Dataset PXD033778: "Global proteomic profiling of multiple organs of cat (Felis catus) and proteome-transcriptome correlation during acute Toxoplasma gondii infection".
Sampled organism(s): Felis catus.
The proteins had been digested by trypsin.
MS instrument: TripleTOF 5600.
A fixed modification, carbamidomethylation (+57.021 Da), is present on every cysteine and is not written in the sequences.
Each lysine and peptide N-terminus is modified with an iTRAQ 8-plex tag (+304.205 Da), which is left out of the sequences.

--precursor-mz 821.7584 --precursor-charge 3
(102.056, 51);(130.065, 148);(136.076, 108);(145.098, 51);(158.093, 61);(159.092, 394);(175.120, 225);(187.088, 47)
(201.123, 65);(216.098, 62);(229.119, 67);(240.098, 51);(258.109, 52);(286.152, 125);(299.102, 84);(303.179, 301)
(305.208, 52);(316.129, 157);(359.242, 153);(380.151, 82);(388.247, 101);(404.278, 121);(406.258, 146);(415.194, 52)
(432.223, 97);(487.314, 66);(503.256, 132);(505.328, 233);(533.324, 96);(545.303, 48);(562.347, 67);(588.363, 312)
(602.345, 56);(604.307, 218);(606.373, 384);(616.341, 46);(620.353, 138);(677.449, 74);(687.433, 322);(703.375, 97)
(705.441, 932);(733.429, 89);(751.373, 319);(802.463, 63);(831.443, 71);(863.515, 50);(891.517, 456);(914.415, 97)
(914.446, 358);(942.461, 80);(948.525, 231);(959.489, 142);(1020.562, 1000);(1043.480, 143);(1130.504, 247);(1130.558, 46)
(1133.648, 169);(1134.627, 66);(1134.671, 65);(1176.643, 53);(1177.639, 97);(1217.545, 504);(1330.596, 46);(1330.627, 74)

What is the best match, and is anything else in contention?
TVTVWELLSSEYFTAEQR
Estimated probability: 0.99

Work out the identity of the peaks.
1020.562 = b6, 705.441 = b4, 1217.545 = y10, 891.517 = b5, 159.092 = immonium W, 606.373 = b3, 914.446 = y7, 687.433 = b4-H2O, 751.373 = y6, 588.363 = b3-H2O, 303.179 = y2, 1130.504 = y9, 505.328 = b2, 175.120 = y1, 604.307 = y5, 1133.648 = b7, 316.129 = int(WE), 406.258 = b1, 1043.480 = y8, 503.256 = y4, 286.152 = y2-NH3, 136.076 = immonium Y, 432.223 = y3, 677.449 = a4, 1330.627 = y11, 487.314 = b2-H2O, 201.123 = int(VT), 158.093 = y1-NH3, 258.109 = int(EQ), 415.194 = y3-NH3, 102.056 = immonium E, 240.098 = int(EQ-H2O)

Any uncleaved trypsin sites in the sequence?
Count: 0.

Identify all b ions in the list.
b1, b2, b3, b4, b5, b6 and b7.

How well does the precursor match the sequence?
The deviation from the calculated m/z of 821.7618 is -4.2 ppm.

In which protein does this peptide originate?
Plectin (PYGM, A0ABI7VTX6), residues 3636 to 3653.